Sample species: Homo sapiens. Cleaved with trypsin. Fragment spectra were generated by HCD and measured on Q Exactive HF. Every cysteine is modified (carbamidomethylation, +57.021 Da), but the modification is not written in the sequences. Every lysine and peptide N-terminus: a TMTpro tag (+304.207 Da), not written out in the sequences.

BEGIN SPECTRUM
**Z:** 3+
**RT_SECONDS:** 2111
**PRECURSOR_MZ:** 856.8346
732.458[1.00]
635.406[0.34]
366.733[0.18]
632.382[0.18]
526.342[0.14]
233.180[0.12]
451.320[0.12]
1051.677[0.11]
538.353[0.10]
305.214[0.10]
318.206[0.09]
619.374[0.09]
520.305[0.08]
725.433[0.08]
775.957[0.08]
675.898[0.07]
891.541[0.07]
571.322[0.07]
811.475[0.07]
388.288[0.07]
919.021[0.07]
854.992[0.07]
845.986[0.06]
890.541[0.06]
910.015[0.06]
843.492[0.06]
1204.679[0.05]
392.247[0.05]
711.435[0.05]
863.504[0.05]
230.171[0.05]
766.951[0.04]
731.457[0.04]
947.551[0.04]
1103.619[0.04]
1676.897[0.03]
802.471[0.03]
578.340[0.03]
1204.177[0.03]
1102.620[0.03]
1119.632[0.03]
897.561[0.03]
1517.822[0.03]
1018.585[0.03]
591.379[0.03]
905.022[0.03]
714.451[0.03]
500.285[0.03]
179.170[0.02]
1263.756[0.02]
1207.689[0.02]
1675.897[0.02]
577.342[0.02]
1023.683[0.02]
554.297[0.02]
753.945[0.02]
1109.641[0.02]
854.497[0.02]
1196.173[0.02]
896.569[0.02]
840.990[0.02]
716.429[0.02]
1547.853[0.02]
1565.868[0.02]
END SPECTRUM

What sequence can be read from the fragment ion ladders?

The precursor's neutral mass is 2567.482 Da, given m/z 856.8346 and charge 3+.

y series | from C-terminus | start H2O + H+ (19.018):
y1 451.320: +432.302 = K(+304.21)
y2 538.353: +87.033 = S
y3 635.406: +97.053 = P
y4 732.458: +97.052 = P
y6 947.551: +215.093 = a gap consistent with N + T, or Q + S
y7 1018.585: +71.034 = A
y8 1119.632: +101.047 = T
y? 1517.822: +398.190 = unidentified residues
What is left from the last y ion to MH+: 1050.67 = unidentified residues

b series read N-terminus first; origin at a proton (1.007):
b1 392.247: +391.240 = S with the terminal +304.21
b2 520.305: +128.058 = Q
b3 619.374: +99.069 = V
b4 1051.677: +432.303 = K(+304.21)
b6 1263.756: +212.079 = a gap consistent with D + P

Given the precursor mass, the b ion at 1263.756 and the y ion at 1119.632 break bonds that are 186.11 apart: a gap consistent with S + V

Reading, N- to C-terminus: SQVK<gap 212.079><gap 186.11>TA<gap 215.093>PPSK (unresolved stretches are given as masses).

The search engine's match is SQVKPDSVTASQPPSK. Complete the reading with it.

212.079 Da is PD, whose residues add up to 212.080.
186.11 Da is SV, whose residues add up to 186.100.
215.093 Da is SQ, whose residues add up to 215.091.
Peptide mass: 2567.474 Da (calculated).

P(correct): 99%
Peak labels: 451.320 [y1 +K]; 538.353 [y2 +S]; 635.406 [y3 +P]; 318.206 [y3(2+)]; 732.458 [y4 +P]; 366.733 [y4(2+)]; 947.551 [y6 +SQ]; 1018.585 [y7 +A]; 1119.632 [y8 +T]; 1517.822 [y12]; 392.247 [b1 +S]; 520.305 [b2 +Q]; 619.374 [b3 +V]; 1051.677 [b4 +K]; 526.342 [b4(2+)]; 1263.756 [b6 +PD]; 632.382 [b6(2+)]; 675.898 [b7(2+) +S]; 725.433 [b8(2+) +V]; 775.957 [b9(2+) +T]; 811.475 [b10(2+) +A]; 854.992 [b11(2+) +S]; 919.021 [b12(2+) +Q]; 714.451 [y4-H2O]; 843.492 [y5-NH3]; 716.429 [b8-H2O(2+)]; 766.951 [b9-H2O(2+)]; 802.471 [b10-H2O(2+)]; 845.986 [b11-H2O(2+)]; 910.015 [b12-H2O(2+)]; 591.379 [a3]; 1023.683 [a4]; 305.214 [tag ion]